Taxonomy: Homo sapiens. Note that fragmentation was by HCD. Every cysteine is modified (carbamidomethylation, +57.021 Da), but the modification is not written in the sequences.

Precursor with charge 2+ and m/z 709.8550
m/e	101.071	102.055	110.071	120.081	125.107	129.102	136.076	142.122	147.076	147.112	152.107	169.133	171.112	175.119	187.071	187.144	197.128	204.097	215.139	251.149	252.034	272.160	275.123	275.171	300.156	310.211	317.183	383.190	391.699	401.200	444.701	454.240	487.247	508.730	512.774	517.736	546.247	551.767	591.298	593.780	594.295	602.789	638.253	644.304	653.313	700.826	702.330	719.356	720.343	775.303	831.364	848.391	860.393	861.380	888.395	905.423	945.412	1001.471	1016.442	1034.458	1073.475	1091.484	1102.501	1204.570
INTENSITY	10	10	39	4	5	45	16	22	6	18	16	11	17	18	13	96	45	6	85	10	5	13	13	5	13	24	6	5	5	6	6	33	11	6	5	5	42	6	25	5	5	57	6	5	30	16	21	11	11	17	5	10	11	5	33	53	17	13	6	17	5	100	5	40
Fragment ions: 147.076 is y2; 204.097 is y3; 317.183 is y4; 454.240 is y5; 591.298 is y6; 720.343 is y7; 848.391 is y8; 905.423 is y9; 1034.458 is y10; 517.736 is y10^2; 1091.484 is y11; 546.247 is y11^2; 1204.570 is y12; 602.789 is y12^2; 653.313 is y13^2; 215.139 is b2; 551.767 is b10^2; 831.364 is y8-17; 888.395 is y9-17; 444.701 is y9-17^2; 1016.442 is y10-18; 508.730 is y10-18^2; 1073.475 is y11-18; 593.780 is y12-18^2; 644.304 is y13-18^2; 197.128 is b2-18; 310.211 is b3-18; 187.144 is a2; 171.112 is internal IG; 187.071 is internal GE; 251.149 is internal HL; 272.160 is internal TIG; 275.123 is internal HH; 300.156 is internal IGE; 401.200 is internal TIGE; 101.071 is Imm-Q; 102.055 is Imm-E; 110.071 is Imm-H
ID: LTIGEGQQ(+0.98)HHLGGA (prob. 0.60); alternatively LTIGEGQ(+0.98)QHHLGGA (prob. 0.35)
Source protein: Fibrinogen gamma chain (FGG, P02679) | Position in protein: 418-431